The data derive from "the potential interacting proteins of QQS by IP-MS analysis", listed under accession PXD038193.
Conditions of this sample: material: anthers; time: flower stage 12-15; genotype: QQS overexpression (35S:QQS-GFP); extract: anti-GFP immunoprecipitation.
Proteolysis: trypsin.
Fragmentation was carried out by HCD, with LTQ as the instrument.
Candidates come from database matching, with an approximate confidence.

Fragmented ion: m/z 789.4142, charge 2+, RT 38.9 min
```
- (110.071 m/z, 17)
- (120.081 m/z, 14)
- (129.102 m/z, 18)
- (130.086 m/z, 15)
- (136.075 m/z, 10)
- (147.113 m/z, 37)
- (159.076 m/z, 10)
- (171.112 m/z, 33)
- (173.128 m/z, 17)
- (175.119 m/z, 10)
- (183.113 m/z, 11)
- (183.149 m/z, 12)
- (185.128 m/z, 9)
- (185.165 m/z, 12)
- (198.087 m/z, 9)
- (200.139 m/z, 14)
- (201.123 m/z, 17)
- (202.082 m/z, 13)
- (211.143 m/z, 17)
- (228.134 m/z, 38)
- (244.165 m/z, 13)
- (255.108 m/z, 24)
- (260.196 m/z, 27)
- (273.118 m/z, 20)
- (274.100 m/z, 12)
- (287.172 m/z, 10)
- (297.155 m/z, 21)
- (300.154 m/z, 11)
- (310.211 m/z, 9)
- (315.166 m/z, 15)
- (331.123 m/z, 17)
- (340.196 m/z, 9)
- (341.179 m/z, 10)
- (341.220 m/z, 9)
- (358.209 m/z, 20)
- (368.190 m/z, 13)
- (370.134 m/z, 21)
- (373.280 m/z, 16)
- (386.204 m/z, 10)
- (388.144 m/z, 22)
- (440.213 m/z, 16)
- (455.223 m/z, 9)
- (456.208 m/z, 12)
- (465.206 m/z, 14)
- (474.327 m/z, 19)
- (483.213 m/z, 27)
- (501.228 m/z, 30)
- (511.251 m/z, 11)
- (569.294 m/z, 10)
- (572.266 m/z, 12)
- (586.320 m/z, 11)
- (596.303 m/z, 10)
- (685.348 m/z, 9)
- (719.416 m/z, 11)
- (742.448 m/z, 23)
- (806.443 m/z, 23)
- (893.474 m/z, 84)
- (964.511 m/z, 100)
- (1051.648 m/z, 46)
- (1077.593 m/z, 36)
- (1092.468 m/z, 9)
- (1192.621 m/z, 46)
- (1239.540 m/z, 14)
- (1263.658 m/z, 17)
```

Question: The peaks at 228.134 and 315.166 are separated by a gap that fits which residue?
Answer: Peak-to-peak difference 87.032; matches serine (S), residue mass 87.032.

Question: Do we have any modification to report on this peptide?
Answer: Nope.

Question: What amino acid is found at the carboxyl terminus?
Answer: The residue is lysine (K).

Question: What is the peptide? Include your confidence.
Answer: LGGSADLASSNMTLLK (near certain)

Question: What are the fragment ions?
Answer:
  147.11 y1+
  260.20 y2+
  373.28 y3+
  474.33 y4+
  719.42 y6+
  806.44 y7+
  893.47 y8+
  964.51 y9+
  1077.59 y10+
  1192.62 y11+
  1263.66 y12+
  171.11 b2+
  228.13 b3+
  315.17 b4+
  386.20 b5+
  501.23 b6+
  685.35 b8+
  129.10 y1-H2O+
  130.09 y1-NH3+
  297.16 b4-H2O+
  368.19 b5-H2O+
  483.21 b6-H2O+
  596.30 b7-H2O+
  200.14 a3+
  287.17 a4+
  358.21 a5+
  159.08 int SA
  185.13 int LA
  202.08 int SN
  273.12 int GGSA
  300.15 int ADL
  331.12 int GSAD

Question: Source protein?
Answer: Transketolase-1, chloroplastic (TKL-1, Q8RWV0), residues 452 to 467; number of other genes with the same peptide: 1.

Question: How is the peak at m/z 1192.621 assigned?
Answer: You are looking at y11+ at m/z 1192.621, which corresponds to the last 11 residues (DLASSNMTLLK), charge 1+.

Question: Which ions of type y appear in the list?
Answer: y1, y2, y3, y4, y6, y7, y8, y9, y10, y11 and y12.